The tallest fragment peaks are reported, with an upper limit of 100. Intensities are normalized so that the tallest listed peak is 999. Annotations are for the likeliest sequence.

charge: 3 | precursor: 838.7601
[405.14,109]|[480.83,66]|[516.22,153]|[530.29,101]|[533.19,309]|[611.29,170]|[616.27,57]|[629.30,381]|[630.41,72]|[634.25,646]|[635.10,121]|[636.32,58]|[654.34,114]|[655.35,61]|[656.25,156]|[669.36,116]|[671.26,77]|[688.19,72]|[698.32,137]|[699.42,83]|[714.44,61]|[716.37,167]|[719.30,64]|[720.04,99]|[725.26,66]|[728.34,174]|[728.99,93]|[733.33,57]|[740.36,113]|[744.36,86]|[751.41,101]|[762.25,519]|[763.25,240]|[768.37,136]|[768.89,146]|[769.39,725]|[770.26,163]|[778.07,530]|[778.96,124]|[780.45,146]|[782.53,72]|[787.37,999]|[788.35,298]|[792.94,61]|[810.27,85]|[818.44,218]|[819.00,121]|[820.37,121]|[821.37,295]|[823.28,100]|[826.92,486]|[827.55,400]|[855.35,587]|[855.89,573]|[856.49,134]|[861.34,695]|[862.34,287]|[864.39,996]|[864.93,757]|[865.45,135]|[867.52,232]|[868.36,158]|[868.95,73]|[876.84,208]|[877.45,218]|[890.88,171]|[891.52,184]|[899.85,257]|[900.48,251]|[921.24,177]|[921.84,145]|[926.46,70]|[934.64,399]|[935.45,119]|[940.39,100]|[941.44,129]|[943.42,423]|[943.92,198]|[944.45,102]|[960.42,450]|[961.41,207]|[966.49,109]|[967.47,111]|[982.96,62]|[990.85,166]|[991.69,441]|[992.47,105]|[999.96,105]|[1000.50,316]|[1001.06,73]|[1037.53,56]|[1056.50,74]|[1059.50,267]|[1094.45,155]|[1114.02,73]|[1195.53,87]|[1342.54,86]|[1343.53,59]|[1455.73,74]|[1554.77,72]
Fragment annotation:
| m/z | ion |
|---|---|
| 787.37 | b8 |
| 864.39 | y16++ |
| 861.34 | y7 |
| 634.25 | y5 |
| 778.07 | b16++ |
| 762.25 | y6 |
| 960.42 | y8 |
| 991.69 | b20++ |
| 943.42 | y18++ |
| 827.55 | b17++ |
| 629.30 | b6 |
| 1000.50 | y19++ |
| 533.19 | y4 |
| 788.35 | b8 iso1 |
| 862.34 | y7 iso1 |
| 1059.50 | y9 |
| 899.85 | y17++ |
| 763.25 | y6 iso1 |
| 818.44 | b17-H2O++ |
| 877.45 | b18++ |
| 961.41 | y8 iso1 |
| 728.34 | b15++ |
| 611.29 | b6-H2O |
| 716.37 | b7 |
| 516.22 | b5 |
| 768.89 | b16-H2O++ |
| 780.45 | y14++ |
| 698.32 | b7-H2O |
| 941.44 | b19++ |
| 635.10 | y5 iso1 |
| 405.14 | y3 |
| 530.29 | y9++ |
| 1342.54 | b14 |
| 1455.73 | b15 |
| 1056.50 | b11 |
| 1114.02 | y21++ |
| 1554.77 | b16 |
| 630.41 | b6 iso1 |
| 480.83 | y8++ |
| 719.30 | b15-H2O++ |
| 1343.53 | b14 iso1 |
| 616.27 | y5-H2O |
Peptide: VTSEVLSAPATNGDIVVVQTQDDR
Confidence: 99%
Molecular formula: C105H176N30O41
Calculated monoisotopic mass: 2513.2609 Da
Matched intensity: 54%
Observed mass: 2513.258 Da

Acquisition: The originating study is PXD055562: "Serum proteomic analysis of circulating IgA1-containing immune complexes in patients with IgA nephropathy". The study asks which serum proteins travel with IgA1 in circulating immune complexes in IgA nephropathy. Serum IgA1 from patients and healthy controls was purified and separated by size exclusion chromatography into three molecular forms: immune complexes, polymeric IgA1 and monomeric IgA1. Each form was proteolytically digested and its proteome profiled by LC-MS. Recorded for this sample: organism: Homo sapiens; material: blood serum; extract: polymeric IgA1 fraction. Protease for the digest: trypsin. Data acquired on LTQ Orbitrap Velos. Fragments were measured at unit resolution, so match them within 0.5 m/z.